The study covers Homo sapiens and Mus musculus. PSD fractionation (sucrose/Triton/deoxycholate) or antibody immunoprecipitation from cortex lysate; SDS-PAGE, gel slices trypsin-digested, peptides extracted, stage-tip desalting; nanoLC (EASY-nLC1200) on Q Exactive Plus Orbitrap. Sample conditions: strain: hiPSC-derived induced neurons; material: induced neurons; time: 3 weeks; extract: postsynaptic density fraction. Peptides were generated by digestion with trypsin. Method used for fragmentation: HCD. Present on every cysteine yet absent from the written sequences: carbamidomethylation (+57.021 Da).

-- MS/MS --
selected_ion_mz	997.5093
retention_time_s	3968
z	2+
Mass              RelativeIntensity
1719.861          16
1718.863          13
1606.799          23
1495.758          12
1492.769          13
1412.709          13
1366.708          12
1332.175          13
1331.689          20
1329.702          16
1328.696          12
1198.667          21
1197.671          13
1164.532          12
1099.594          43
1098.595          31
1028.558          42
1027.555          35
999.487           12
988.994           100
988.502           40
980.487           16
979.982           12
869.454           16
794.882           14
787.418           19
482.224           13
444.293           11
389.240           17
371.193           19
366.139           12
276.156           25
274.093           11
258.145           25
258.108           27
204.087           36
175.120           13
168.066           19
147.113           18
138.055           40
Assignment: QELQELNDRFANFIEK [0.90]
Calculated mass: 1992.9905 Da | Share of listed intensity explained: 43% | Bonds covered: 7 of 15
Fragment assignments:
147.113	y1
258.108	b2
258.145	y2-18
276.156	y2
371.193	b3
389.240	y3
482.224	b4-17
794.882	b13-17^2
988.502	precursor-18^2
988.994	precursor-17^2
1366.708	y11
1495.758	y12
1606.799	y13-17
1718.863	b14
1719.861	y14-17